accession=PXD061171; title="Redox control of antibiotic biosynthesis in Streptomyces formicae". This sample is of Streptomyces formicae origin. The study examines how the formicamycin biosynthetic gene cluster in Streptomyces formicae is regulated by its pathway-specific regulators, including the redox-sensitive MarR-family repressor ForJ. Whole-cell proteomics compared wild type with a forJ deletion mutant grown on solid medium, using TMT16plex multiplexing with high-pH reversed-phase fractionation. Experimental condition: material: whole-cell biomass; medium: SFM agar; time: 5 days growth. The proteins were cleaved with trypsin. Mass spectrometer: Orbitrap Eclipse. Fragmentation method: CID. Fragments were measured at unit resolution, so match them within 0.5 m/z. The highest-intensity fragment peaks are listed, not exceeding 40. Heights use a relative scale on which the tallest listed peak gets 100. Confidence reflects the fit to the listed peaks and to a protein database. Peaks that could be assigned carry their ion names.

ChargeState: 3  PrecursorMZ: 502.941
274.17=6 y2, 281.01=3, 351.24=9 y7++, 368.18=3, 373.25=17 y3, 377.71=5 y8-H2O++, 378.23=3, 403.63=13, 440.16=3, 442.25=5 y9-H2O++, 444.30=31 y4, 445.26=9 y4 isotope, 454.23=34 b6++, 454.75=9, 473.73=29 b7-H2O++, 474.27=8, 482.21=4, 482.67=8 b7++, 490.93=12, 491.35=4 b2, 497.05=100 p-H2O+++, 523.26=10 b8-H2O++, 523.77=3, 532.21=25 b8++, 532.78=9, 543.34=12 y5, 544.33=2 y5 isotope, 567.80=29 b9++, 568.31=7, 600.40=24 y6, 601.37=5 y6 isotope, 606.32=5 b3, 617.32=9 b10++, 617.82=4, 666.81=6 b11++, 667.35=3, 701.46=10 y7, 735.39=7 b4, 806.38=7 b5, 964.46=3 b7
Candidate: (+304.21)-EGDEATGVAVVR
Estimated confidence: near certain, 99%
Theoretical neutral mass: 1505.8010 Da
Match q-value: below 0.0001
Species: Streptomyces formicae
Measured neutral mass: 1505.801 Da
Order taken from the database: E1-G2